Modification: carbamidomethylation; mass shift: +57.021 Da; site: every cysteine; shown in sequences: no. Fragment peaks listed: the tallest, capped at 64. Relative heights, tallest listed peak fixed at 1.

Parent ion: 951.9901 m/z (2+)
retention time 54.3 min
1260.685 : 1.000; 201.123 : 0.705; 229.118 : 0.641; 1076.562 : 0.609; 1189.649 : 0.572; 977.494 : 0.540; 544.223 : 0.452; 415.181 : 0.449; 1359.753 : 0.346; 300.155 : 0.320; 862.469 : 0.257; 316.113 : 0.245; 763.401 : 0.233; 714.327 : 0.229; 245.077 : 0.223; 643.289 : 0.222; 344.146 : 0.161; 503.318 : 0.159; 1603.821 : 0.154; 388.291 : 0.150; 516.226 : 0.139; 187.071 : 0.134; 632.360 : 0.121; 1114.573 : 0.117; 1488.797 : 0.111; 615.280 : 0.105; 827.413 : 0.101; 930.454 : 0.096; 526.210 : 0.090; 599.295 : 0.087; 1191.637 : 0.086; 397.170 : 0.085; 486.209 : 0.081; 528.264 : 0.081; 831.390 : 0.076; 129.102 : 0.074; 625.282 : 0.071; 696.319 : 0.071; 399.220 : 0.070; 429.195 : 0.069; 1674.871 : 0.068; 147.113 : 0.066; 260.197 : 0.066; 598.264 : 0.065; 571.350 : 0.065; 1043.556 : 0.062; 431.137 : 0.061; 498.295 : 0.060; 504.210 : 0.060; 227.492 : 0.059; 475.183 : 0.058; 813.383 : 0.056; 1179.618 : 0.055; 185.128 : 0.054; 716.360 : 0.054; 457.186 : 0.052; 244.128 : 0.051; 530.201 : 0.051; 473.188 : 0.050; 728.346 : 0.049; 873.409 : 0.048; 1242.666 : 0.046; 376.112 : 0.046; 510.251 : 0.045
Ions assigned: 147.113 -> y1, 260.197 -> y2, 388.291 -> y3, 503.318 -> y4, 632.360 -> y5, 763.401 -> y6, 862.469 -> y7, 977.494 -> y8, 1076.562 -> y9, 1189.649 -> y10, 1260.685 -> y11, 1359.753 -> y12, 1488.797 -> y13, 1603.821 -> y14, 1674.871 -> y15, 229.118 -> b2, 300.155 -> b3, 415.181 -> b4, 544.223 -> b5, 643.289 -> b6, 714.327 -> b7, 827.413 -> b8, 129.102 -> y1-18, 1242.666 -> y11-18, 397.170 -> b4-18, 526.210 -> b5-18, 625.282 -> b6-18, 696.319 -> b7-18, 813.383 -> b15-18^2, 201.123 -> a2, 516.226 -> a5, 185.128 -> LA internal, 187.071 -> AD internal, 244.128 -> DK internal, 245.077 -> DE internal, 316.113 -> ADE internal, 344.146 -> DEV internal, 399.220 -> ALVD internal, 429.195 -> LADE internal, 475.183 -> DVME internal, 504.210 -> MEDK internal
Interpretation: DLADEVALVDVMEDKLK
Probability: 99%
PTMs: none | Formula: C82H139N19O30S | Monoisotopic mass: 1901.9656 Da | Mass error: +0.0 ppm | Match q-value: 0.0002 | Organism: Bos taurus | Residues whose order the peaks leave open: D1-L2

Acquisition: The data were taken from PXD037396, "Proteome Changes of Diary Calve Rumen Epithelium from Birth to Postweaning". organism=Bos taurus. Conditions of this sample: strain: Holstein; material: rumen epithelium. Proteolysis: trypsin. Data were collected with HCD fragmentation on Q Exactive HF.